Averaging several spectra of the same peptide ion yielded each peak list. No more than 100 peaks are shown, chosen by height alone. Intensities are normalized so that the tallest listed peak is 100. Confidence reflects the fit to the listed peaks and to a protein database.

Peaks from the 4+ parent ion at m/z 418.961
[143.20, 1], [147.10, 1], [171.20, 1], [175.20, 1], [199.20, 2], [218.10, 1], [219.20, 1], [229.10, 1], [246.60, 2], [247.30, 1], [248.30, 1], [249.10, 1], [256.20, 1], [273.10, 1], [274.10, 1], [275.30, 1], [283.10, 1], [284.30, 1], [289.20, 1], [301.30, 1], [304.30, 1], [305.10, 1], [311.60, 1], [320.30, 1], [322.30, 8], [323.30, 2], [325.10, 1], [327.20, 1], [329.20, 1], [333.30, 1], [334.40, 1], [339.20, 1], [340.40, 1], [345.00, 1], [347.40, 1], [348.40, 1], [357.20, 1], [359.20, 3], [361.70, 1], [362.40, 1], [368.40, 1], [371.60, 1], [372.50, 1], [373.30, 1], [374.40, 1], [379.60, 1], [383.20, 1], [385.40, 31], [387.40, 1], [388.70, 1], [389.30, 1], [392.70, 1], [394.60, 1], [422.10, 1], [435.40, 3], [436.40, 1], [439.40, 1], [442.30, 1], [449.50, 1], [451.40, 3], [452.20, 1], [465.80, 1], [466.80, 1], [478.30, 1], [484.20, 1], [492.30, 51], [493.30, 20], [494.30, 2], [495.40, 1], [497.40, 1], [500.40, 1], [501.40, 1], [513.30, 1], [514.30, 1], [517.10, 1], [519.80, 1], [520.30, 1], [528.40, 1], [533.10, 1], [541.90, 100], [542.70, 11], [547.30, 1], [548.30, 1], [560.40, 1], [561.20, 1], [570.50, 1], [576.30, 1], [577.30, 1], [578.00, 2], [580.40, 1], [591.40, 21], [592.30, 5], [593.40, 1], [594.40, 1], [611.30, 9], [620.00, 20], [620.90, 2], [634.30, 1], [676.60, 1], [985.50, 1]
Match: FYEHHGVDPVGIFR
Match probability: 99%
Modified residues: none | Chemical formula: C79H109N21O20 | Explained intensity: 63% | Backbone bonds with an ion: 4 of 13 | Source protein: Penicillin-binding protein 1A (mrcA, P02918) | Protein positions: 90-103 | Species: Escherichia coli
Fragment annotation:
| m/z | ion |
|---|---|
| 246.60 | y4(2+) |
| 322.30 | y2 |
| 435.40 | y3 |
| 436.40 | y3 isotope |
| 451.40 | b12(3+) |
| 492.30 | y4 |
| 541.90 | b9(2+) |
| 591.40 | y5 |
| 592.30 | y5 isotope |
| 620.00 | b11(2+) |

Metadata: Biological source: Escherichia coli. The experiment used CID for fragmentation. The fragment scans are low resolution (about ±0.5 m/z).